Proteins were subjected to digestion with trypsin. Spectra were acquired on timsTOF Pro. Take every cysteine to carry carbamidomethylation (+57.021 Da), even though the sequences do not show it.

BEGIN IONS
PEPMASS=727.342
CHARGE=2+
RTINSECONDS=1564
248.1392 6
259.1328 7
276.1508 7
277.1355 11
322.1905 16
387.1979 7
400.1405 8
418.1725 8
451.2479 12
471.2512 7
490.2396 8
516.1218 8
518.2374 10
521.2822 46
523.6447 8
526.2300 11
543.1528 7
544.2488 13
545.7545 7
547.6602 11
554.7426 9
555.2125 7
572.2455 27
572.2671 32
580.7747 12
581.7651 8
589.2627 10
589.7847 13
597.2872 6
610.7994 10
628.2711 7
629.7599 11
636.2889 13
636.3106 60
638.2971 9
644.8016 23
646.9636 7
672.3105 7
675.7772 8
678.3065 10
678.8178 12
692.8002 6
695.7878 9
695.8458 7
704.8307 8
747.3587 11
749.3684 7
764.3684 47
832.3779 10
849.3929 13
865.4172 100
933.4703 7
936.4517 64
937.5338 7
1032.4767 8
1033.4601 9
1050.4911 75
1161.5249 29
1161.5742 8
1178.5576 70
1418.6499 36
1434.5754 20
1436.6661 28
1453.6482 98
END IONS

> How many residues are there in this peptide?
Number of residues: 12.

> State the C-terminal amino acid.
Arginine, symbol R.

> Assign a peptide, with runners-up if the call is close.
- FQQNATQDAQFR	99%

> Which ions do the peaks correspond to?
248.1392 [a2], 322.1905 [y2], 490.2396 [a4], 518.2374 [b4], 521.2822 [y4], 572.2455 [b5-NH3], 580.7747 [y10-H2O++], 589.2627 [b5], 589.7847 [y10++], 636.3106 [y5], 644.8016 [y11-H2O++], 672.3105 [b6-H2O], 764.3684 [y6], 865.4172 [y7], 936.4517 [y8], 1032.4767 [y9-H2O], 1033.4601 [y9-NH3], 1050.4911 [y9], 1161.5249 [y10-NH3], 1178.5576 [y10]

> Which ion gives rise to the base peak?
The signal at m/z 865.4172 corresponds to y7, namely the last 7 residues (TQDAQFR), charge 1+.

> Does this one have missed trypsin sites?
No missed sites.